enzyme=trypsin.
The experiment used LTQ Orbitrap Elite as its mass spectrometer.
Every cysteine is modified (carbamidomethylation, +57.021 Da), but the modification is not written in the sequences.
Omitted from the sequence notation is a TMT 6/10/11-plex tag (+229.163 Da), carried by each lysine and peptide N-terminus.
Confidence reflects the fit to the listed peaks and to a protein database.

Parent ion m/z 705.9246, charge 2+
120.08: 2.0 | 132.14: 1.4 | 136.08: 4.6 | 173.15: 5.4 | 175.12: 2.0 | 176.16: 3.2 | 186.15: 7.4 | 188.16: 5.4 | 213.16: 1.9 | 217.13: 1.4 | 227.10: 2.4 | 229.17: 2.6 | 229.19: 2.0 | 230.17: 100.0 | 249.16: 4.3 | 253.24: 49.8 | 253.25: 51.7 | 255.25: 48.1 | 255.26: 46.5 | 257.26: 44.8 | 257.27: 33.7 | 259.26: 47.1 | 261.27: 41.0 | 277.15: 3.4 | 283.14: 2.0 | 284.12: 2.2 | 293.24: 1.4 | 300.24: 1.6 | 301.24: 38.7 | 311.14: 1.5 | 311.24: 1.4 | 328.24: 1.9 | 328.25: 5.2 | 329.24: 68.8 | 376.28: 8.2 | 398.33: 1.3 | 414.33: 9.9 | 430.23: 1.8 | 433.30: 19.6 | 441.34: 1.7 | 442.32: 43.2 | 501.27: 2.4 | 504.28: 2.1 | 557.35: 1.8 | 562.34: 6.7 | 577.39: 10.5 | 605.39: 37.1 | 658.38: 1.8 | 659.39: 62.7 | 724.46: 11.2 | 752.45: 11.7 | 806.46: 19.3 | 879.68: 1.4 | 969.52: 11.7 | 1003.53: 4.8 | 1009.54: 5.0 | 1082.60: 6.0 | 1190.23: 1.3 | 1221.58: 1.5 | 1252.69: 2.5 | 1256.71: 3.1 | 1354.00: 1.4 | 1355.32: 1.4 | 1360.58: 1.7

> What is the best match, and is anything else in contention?
VIYFPEGK
Confidence in the match: confident, 99%

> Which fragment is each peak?
m/z 120.08: Imm-F
m/z 136.08: Imm-Y
m/z 230.17: cleaved tag
m/z 284.12: int. PEG
m/z 301.24: a1
m/z 329.24: b1
m/z 376.28: y1
m/z 414.33: a2
m/z 433.30: y2
m/z 442.32: b2
m/z 562.34: y3
m/z 577.39: a3
m/z 605.39: b3
m/z 659.39: y4
m/z 724.46: a4
m/z 752.45: b4
m/z 806.46: y5
m/z 969.52: y6
m/z 1082.60: y7

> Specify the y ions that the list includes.
y1, y2, y3, y4, y5, y6 and y7.

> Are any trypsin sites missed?
Count: 0.